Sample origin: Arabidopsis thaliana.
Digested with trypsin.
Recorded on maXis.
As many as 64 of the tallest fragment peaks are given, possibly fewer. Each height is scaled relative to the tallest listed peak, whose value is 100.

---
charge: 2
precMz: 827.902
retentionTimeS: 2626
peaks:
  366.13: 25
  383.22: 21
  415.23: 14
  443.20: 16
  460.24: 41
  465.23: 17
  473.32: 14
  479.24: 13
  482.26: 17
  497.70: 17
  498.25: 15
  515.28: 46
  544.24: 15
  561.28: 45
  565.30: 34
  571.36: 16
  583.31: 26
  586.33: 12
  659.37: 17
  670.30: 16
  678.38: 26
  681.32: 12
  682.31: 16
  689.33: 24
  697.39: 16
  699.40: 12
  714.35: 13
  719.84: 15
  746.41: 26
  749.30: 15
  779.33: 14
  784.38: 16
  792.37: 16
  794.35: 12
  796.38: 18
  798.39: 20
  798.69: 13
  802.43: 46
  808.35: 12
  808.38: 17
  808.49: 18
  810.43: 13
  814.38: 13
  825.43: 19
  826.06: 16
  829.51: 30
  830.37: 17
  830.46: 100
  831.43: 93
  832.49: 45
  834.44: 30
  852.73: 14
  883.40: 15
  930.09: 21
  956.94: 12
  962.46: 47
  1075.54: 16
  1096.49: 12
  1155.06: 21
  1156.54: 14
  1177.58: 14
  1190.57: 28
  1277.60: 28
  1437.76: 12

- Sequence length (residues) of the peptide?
  Residue count: 14.

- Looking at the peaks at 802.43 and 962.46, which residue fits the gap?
  The residue mass of cysteine (C) with carbamidomethylation is 160.03, which matches the gap of 160.03.

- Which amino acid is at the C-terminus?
  K (lysine).

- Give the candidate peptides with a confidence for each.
  LTYSDLC(+57.02)LQTPESK
Confidence: high, 99%
Not ruled out: none found

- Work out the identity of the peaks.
  y4 at 460.24; b4 at 465.23; y5 at 561.28; y7 at 802.43; y8 at 962.46; y9 at 1075.54; y10 at 1190.57; y11 at 1277.60

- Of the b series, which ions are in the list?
  b4.